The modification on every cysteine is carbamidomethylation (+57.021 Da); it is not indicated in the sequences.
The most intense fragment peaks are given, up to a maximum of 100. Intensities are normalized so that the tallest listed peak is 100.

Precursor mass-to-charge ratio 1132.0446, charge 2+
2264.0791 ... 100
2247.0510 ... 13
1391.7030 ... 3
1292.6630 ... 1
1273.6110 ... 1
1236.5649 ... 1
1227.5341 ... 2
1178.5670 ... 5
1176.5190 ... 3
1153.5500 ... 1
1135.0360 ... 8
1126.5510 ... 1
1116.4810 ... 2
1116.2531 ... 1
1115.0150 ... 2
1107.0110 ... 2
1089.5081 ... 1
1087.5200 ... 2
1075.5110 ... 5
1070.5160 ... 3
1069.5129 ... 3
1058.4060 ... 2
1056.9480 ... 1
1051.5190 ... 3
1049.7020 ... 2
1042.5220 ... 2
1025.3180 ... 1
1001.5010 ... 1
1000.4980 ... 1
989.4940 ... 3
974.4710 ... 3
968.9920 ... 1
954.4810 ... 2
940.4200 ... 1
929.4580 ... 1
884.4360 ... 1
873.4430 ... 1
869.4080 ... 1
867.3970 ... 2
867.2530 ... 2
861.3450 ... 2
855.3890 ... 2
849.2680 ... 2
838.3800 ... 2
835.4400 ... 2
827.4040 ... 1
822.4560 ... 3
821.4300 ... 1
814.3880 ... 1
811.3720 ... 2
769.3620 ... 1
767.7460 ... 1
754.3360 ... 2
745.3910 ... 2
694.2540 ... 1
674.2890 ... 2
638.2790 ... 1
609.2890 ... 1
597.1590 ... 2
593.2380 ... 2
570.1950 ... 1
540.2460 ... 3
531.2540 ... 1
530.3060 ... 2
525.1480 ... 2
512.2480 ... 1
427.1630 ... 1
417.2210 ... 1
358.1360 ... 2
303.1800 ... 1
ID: NDQSLDSITITSDQNTLNQR [90%]
Molecular formula: C90H151N29O39
Intensity explained: 12%
Bonds covered: 8 of 19
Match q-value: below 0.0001
Source protein: Uncharacterized conserved protein (SAMN05444388_11022, A0A1M5SJA8)
Taxon: Flavobacterium johnsoniae
Measured neutral mass: 2262.075 Da
Residues whose order the peaks leave open: N1-Q3, S4-I10, S12-D13, N15-T16, Q19-R20
Marked peaks:
y2: 303.1800
y3: 417.2210
y4: 530.3060
y6: 745.3910
y7: 873.4430
y9: 1075.5110
b3: 358.1360
b10: 1087.5200
b4-H2O: 427.1630
b5-H2O: 540.2460
b8-H2O: 855.3890
b10-H2O: 1069.5129
b10-NH3: 1070.5160

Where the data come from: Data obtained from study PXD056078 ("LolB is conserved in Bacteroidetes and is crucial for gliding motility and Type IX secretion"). Derived from Flavobacterium johnsoniae. Cleavage enzyme: trypsin. The instrument was timsTOF Pro.